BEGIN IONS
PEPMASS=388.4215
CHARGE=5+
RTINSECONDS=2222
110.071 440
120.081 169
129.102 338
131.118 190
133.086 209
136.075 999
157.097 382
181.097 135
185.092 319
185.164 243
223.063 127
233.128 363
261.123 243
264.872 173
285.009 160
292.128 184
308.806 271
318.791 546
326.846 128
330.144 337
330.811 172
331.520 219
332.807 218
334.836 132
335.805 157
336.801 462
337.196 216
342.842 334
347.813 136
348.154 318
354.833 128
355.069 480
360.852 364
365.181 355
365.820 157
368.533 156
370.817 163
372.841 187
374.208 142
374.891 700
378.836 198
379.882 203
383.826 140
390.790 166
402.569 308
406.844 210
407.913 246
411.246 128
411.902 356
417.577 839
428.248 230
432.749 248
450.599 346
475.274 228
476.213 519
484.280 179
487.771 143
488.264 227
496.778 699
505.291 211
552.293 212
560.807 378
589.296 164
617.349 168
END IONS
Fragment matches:
505.29	y8^2
337.20	y8^3
379.88	y9^3 +Q
417.58	y10^3 +L
450.60	y11^3 +V
185.09	b2 +SP
348.15	b3 +Y
476.21	b4 +Q
589.30	b5 +L
428.25	y7-17^2
496.78	y8-17^2
560.81	y9-17^2
617.35	y10-17^2
330.14	b3-18
157.10	a2
110.07	H immonium
136.08	Y immonium
Sequences that fit:
1) SPYQLVLQHSRLRGRQ: 90%
Modified residues: none
Calculated mass: 1937.0708 Da
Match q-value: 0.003

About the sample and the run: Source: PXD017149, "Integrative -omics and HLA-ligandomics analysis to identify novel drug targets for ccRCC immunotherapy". Derived from Homo sapiens. Conditions of this sample: material: tumor tissue; clinical group: clear cell renal cell carcinoma; extract: HLA class II peptides (Tü39 and L243 immunoprecipitation). Peptides analyzed as is, no protease digest. Instrument used: LTQ Orbitrap. Fragmentation used: HCD.